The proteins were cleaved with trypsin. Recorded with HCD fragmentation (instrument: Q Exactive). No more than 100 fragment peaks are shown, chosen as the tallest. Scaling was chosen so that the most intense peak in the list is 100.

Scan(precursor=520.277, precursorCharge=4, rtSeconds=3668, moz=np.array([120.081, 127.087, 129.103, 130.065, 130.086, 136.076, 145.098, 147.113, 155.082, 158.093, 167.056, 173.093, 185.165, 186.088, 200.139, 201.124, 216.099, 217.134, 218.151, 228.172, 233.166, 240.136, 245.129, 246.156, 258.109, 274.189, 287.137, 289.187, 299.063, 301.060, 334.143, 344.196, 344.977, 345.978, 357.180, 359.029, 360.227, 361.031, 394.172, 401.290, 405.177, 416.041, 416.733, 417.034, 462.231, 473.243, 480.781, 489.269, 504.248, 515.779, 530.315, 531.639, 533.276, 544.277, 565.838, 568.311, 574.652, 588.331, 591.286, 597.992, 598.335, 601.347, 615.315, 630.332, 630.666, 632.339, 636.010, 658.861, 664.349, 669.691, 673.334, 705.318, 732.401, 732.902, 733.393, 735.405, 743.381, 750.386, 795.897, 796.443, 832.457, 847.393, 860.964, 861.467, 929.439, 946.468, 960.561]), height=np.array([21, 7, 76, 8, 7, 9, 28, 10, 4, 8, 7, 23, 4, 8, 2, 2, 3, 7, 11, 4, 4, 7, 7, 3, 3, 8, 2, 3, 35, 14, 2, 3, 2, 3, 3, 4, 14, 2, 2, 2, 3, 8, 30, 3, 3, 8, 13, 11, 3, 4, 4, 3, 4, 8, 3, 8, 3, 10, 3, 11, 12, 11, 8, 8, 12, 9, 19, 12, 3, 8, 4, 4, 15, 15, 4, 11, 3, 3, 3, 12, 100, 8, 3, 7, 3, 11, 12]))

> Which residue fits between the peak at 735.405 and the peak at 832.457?
The gap comes to 97.052. The residue that fits is proline (P), residue mass 97.053.

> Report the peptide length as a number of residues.
The peptide is 20 residues long.

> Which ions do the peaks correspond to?
* 120.081 = F immonium
* 129.103 = y1-H2O+
* 130.086 = y1-NH3+
* 145.098 = y3++
* 147.113 = y1+
* 155.082 = b2-H2O+
* 158.093 = internal NA-CO
* 173.093 = b2+
* 186.088 = internal NA
* 200.139 = y2-H2O+
* 201.124 = y2-NH3+
* 216.099 = internal TN
* 217.134 = internal PF-CO
* 218.151 = y2+
* 228.172 = internal VK
* 245.129 = internal PF
* 258.109 = internal DAA
* 287.137 = b3+
* 289.187 = y3+
* 334.143 = internal FDA
* 344.196 = internal PFV
* 357.180 = internal DAAV
* 360.227 = y4+
* 405.177 = internal FDAA
* 416.733 = y8++
* 473.243 = internal PFVE
* 480.781 = y9++
* 489.269 = y5+
* 515.779 = precursor-H2O++++
* 530.315 = y10++
* 544.277 = internal PFVEA
* 565.838 = y11++
* 588.331 = y6+
* 597.992 = y17+++
* 601.347 = y12++
* 615.315 = b6+
* 636.010 = y18+++
* 658.861 = y13++
* 669.691 = y19+++
* 732.401 = y14++
* 732.902 = y14++ M+1
* 735.405 = y7+
* 796.443 = y15++
* 832.457 = y8+
* 860.964 = y16++
* 960.561 = y9+

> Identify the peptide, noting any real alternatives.
ATNAEKFDAAVKPFVEAAAK, probability 0.99

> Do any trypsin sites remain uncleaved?
Yes, 1: after K6.

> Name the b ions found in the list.
b2, b3 and b6.